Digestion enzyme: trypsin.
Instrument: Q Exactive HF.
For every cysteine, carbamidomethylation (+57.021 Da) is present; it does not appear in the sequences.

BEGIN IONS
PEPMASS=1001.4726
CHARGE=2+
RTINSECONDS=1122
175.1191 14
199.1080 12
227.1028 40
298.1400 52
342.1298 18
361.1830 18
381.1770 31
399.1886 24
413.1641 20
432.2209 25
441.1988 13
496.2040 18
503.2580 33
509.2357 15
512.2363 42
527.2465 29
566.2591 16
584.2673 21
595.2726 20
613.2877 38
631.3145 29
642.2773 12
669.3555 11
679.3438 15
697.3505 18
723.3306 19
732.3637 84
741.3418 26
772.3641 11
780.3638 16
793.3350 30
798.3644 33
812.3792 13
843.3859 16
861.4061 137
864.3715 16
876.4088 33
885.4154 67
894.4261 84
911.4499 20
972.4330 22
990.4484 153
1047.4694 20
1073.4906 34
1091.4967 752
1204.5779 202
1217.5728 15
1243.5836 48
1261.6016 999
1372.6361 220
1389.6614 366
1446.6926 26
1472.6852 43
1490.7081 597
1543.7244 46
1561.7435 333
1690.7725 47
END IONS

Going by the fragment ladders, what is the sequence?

Precursor m/z = 1001.4726, charge = 2+, neutral mass = 2000.931 Da.

Take water plus a proton (19.018) as the start and read the y series from the C-terminus:
y1 175.1191: +156.1013 = R
y ion 361.1830: +186.0639 = a gap that may be W, or A + D, or E + G (this step gives no order)
y ion 432.2209: +71.0379 = A
y ion 503.2580: +71.0371 = A
y ion 631.3145: +128.0565 = Q
y ion 732.3637: +101.0492 = T
y ion 861.4061: +129.0424 = E
y ion 990.4484: +129.0423 = E
y ion 1091.4967: +101.0483 = T
y ion 1204.5779: +113.0812 = L/I
y ion 1261.6016: +57.0237 = G
y ion 1389.6614: +128.0598 = Q
y ion 1490.7081: +101.0467 = T
y ion 1561.7435: +71.0354 = A
Between the last y ion and the whole peptide (MH+): 440.19 = residues not identified by this step

b series read N-terminus first; origin at a proton (1.007):
b ion 441.1988: +440.1915 = residues not identified by this step
b ion 512.2363: +71.0375 = A
b ion 613.2877: +101.0514 = T
b ion 741.3418: +128.0541 = Q
b ion 798.3644: +57.0226 = G
b ion 911.4499: +113.0855 = L/I

Reading, N- to C-terminus: [gap 440.1915]ATQGLTEETQAA[gap 186.0639]R (unresolved stretches are given as masses). L stands for leucine or isoleucine, which have the same mass.

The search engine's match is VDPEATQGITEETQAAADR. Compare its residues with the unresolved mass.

The gap of 440.1915 is VDPE, calculated 440.191.
The gap of 186.0639 is AD, calculated 186.064.
The peptide's calculated mass is 2000.929 Da.

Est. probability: 99%
Matched peaks: 1261.6016 -> y12+; 1091.4967 -> y10+; 1490.7081 -> y14+; 1389.6614 -> y13+; 1561.7435 -> y15+; 1372.6361 -> y13-NH3+; 1204.5779 -> y11+; 990.4484 -> y9+; 861.4061 -> y8+; 732.3637 -> y7+; 894.4261 -> y17++; 885.4154 -> y17-H2O++; 298.1400 -> int(PEA); 1243.5836 -> y12-H2O+; 1543.7244 -> y15-H2O+; 1472.6852 -> y14-H2O+; 512.2363 -> b5+; 227.1028 -> int(PE); 613.2877 -> b6+; 1073.4906 -> y10-H2O+; 503.2580 -> y5+; 798.3644 -> b8+; 527.2465 -> int(PEATQ); 631.3145 -> y6+; 741.3418 -> b7+; 432.2209 -> y4+; 399.1886 -> int(PEAT); 972.4330 -> y9-H2O+; 584.2673 -> int(PEATQG); 413.1641 -> int(DPEA); 595.2726 -> b6-H2O+; 911.4499 -> b9+; 723.3306 -> b7-H2O+; 342.1298 -> int(DPE); 361.1830 -> y3+; 175.1191 -> y1+; 441.1988 -> b4+; 199.1080 -> int(PE-CO); 772.3641 -> y15-H2O++